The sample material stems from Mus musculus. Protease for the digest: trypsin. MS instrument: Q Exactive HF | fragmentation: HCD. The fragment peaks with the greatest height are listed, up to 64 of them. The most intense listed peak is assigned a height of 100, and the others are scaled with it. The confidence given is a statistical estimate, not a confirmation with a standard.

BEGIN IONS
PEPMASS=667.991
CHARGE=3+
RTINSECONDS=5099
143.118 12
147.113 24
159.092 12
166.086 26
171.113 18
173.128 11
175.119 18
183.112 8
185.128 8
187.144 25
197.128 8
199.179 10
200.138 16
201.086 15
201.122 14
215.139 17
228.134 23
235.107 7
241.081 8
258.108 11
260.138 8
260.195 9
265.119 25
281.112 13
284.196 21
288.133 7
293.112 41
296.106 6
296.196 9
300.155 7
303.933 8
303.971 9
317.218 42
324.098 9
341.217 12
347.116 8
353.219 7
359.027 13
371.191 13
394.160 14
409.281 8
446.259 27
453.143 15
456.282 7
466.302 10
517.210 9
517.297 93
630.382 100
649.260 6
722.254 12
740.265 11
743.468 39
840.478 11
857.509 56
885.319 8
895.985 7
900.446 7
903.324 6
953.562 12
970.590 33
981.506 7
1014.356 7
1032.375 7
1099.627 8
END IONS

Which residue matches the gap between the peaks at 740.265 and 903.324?
That is a gap of 163.059, so it matches tyrosine (Y) (residue mass 163.063).

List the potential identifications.
1. YETWC[+57.0215]YELNLIAEGLK - 99%

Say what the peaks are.
143.118: internal-GL-CO, 147.113: y1+, 159.092: W immonium, 171.113: internal-GL, 185.128: internal-IA, 200.138: internal-LN-CO, 201.086: internal-AE, 228.134: internal-LN, 258.108: internal-AEG, 260.138: internal-TW-CO, 260.195: y2+, 265.119: a2+, 288.133: internal-TW, 293.112: b2+, 296.106: internal-C[+57.0215]Y-CO, 300.155: internal-EGL, 317.218: y3+, 324.098: internal-C[+57.0215]Y, 341.217: internal-LNL, 347.116: internal-WC[+57.0215], 371.191: internal-IAEG, 394.160: b3+, 446.259: y4+, 453.143: internal-C[+57.0215]YE, 517.297: y5+, 630.382: y6+, 722.254: b5-H2O+, 740.265: b5+, 743.468: y7+, 840.478: y8-NH3+, 857.509: y8+, 885.319: b6-H2O+, 903.324: b6+, 953.562: y9-NH3+, 970.590: y9+, 1014.356: b7-H2O+, 1032.375: b7+, 1099.627: y10+

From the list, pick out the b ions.
b2, b3, b5, b6 and b7.

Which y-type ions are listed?
y1, y2, y3, y4, y5, y6, y7, y8, y9 and y10.